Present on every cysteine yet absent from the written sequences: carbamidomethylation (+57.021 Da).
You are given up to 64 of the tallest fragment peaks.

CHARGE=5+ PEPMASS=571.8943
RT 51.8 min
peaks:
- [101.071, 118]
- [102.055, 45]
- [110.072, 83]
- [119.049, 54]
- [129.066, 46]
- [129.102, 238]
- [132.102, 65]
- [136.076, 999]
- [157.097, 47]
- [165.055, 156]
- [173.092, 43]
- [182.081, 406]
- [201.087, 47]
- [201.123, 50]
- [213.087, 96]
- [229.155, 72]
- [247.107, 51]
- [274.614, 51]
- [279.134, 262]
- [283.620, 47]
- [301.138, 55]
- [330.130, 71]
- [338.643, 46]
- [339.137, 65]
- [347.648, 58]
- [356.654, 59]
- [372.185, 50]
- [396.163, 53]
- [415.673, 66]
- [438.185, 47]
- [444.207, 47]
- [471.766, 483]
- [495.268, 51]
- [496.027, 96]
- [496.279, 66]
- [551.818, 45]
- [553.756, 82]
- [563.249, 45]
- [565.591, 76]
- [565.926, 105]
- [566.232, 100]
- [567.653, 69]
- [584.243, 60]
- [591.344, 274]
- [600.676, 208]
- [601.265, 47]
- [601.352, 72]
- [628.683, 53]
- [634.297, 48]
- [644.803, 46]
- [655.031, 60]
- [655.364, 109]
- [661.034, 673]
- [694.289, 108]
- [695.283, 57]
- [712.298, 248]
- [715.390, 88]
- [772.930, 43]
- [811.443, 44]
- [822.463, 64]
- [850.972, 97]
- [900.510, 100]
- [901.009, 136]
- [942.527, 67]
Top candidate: GNHSSTQYPDVNHAKVKLQGKEVGVY
ID confidence: tentative, 60%
Ions assigned:
ion	m/z
y1	182.081
y17^2	942.527
y17^3	628.683
y18^3	661.034
y19^3	715.390
b4	396.163
b6	584.243
b7	712.298
b7^2	356.654
b8^2	438.185
y10-18^2	551.818
y11-18^2	601.352
b6-18	566.232
b6-18^2	283.620
b7-18	694.289
b7-18^2	347.648
internal VG-28	129.102
internal VG	157.097
internal PD	213.087
internal PDVNHA	634.297
imm Q	101.071
imm E	102.055
imm H	110.072
imm Y	136.076

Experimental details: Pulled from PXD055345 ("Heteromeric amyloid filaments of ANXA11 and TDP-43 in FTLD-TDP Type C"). The sample was sourced from Homo sapiens. Proteins were subjected to digestion with chymotrypsin. Mass spectrometer: Q Exactive Plus. Fragmentation method: HCD.